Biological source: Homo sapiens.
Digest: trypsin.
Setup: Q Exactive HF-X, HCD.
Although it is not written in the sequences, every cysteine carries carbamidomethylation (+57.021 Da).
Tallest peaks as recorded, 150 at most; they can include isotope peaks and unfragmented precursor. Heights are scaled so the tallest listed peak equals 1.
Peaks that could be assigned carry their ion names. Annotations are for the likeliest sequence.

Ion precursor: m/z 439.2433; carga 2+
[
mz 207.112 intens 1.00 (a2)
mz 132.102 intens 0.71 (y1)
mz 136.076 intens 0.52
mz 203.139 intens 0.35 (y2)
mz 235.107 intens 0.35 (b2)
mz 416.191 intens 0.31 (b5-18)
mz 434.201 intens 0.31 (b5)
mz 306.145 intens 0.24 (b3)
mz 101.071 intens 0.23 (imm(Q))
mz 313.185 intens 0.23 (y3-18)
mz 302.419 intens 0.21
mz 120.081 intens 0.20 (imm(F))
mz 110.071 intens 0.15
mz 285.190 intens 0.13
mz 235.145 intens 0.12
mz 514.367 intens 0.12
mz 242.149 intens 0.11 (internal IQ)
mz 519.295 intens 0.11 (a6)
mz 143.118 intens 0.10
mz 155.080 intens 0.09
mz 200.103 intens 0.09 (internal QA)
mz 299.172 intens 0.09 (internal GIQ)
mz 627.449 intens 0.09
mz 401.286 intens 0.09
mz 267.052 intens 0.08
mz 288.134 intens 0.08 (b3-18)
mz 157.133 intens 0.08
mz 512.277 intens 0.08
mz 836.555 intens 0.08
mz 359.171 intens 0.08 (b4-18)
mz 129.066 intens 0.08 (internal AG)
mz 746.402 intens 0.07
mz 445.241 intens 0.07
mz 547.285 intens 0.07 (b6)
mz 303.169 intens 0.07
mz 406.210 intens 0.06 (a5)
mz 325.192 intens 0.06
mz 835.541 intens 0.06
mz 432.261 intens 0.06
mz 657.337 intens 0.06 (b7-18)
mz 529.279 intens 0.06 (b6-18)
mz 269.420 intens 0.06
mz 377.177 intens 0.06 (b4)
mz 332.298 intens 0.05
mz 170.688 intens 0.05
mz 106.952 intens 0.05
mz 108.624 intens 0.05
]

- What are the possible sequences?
  SFAAGIQAL (confident)

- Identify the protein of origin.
  Inter-alpha-trypsin inhibitor heavy chain H4 (ITIH4, Q14624), residues 339 to 347.

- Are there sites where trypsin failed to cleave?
  Zero missed sites.

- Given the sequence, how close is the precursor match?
  Theoretical m/z 439.2425; mass error +1.7 ppm.

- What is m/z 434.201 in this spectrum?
  The peak at m/z 434.201 is b5: the first 5 residues (SFAAG), charge 1+.